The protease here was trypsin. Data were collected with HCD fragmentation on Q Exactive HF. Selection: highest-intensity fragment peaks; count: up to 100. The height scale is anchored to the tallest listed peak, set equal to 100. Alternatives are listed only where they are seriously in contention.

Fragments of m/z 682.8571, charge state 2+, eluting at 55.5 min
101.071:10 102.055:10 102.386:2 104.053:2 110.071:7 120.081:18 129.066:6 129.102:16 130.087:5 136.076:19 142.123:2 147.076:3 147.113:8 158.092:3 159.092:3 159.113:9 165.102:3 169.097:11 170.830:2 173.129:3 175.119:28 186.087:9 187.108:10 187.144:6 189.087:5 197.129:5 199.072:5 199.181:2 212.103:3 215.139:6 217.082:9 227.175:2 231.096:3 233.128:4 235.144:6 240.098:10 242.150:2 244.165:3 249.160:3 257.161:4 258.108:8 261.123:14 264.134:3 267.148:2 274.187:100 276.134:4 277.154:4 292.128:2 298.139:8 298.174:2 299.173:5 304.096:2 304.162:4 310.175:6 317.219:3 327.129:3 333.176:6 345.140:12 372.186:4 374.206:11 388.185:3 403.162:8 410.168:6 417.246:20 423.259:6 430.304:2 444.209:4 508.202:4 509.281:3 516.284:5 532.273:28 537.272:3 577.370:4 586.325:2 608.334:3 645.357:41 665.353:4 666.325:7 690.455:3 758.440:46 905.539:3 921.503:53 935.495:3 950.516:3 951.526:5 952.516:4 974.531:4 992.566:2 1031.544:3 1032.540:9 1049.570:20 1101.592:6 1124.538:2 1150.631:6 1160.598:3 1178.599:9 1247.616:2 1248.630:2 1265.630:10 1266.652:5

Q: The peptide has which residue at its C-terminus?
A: Arginine, symbol R.

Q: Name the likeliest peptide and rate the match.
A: VSEQYLLDLER - 99%

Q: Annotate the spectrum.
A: y1 +R at 175.119, y2 +E at 304.162, y3 +L at 417.246, y4 +D at 532.273, y5 +L at 645.357, y6 +L at 758.440, y7 +Y at 921.503, y8 +Q at 1049.570, y9 +E at 1178.599, y10 +S at 1265.630, b2 +VS at 187.108, b4 +EQ at 444.209, y1-NH3 at 158.092, y8-H2O at 1031.544, y8-NH3 at 1032.540, y8-H2O²⁺ at 516.284, y9-H2O at 1160.598, y10-H2O at 1247.616, b2-H2O at 169.097, b3-H2O at 298.139, a2 at 159.113, internal SE-CO at 189.087, internal SE-H2O at 199.072, internal LL-CO at 199.181, internal SE at 217.082, internal LL at 227.175, internal EQ-H2O at 240.098, internal YL-CO at 249.160, internal EQ at 258.108, internal QY-CO at 264.134, internal YL at 277.154, internal QY at 292.128, internal SEQ-H2O at 327.129, internal SEQ at 345.140, internal SEQY at 508.202, Q immonium at 101.071, E immonium at 102.055, Y immonium at 136.076, y10-H2O iso1 at 1248.630

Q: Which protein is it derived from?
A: 3-hydroxyacyl-CoA dehydrogenase/enoyl-CoA hydratase family protein (V1I91_12280, A0ABU7IV40, Maribacter cobaltidurans), residues 763 to 773 (shared; other genes: 1).